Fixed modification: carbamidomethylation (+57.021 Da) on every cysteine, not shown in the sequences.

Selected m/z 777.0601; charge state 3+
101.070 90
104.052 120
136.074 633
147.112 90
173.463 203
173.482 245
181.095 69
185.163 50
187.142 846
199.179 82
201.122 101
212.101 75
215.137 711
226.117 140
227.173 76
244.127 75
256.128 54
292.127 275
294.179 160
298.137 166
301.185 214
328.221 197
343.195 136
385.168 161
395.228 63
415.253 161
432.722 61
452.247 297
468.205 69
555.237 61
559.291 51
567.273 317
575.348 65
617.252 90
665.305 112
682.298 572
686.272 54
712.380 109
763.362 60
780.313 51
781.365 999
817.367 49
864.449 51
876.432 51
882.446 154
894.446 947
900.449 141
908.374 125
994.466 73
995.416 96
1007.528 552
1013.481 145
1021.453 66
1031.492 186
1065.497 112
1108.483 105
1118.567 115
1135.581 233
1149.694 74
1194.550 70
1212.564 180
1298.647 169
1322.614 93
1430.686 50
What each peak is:
m/z 147.11: y1 +K
m/z 294.18: y2 +F
m/z 395.23: y3 +T
m/z 452.25: y4 +G
m/z 567.27: y5 +D
m/z 682.30: y6 +D
m/z 781.37: y7 +V
m/z 894.45: y8 +L
m/z 1007.53: y9 +L
m/z 1135.58: y10 +Q
m/z 1298.65: y11 +Y
m/z 215.14: b2 +TL
m/z 328.22: b3 +I
m/z 415.25: b4 +S
m/z 712.38: b7 +PAE
m/z 900.45: b9 +ST
m/z 1031.49: b10 +M
m/z 1194.55: b11 +Y
m/z 1322.61: b12 +Q
m/z 763.36: y7-H2O
m/z 876.43: y8-H2O
m/z 1118.57: y10-NH3
m/z 559.29: y10-H2O++
m/z 882.45: b9-H2O
m/z 1013.48: b10-H2O
m/z 187.14: a2
m/z 199.18: int(LI-CO)
m/z 201.12: int(IS)
m/z 227.17: int(LI)
m/z 256.13: int(SPA)
m/z 292.13: int(YQ)
m/z 298.14: int(PAE)
m/z 385.17: int(SPAE)
m/z 617.25: int(PAESTM)
m/z 101.07: Imm-Q
m/z 104.05: Imm-M
m/z 136.07: Imm-Y
ID: TLISPAESTMYQLLVDDGTFK - confident, 99%
Modified residues: none
Theoretical neutral mass: 2328.1559 Da
Mass error: +1.1 ppm
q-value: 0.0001
Protein: Periostin (ROHU_026049, A0A498MIN9)
Protein positions: 1309-1329
Organism: Labeo rohita
Precursor neutral mass: 2328.158 Da

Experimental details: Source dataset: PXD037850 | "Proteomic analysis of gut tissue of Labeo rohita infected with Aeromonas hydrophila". Biological source: Labeo rohita. The sample: material: intestine tissue; treatment: vehicle (PBS injection); time: 48 hours post infection. The digestion used trypsin. MS/MS on Orbitrap Fusion, fragmentation by HCD.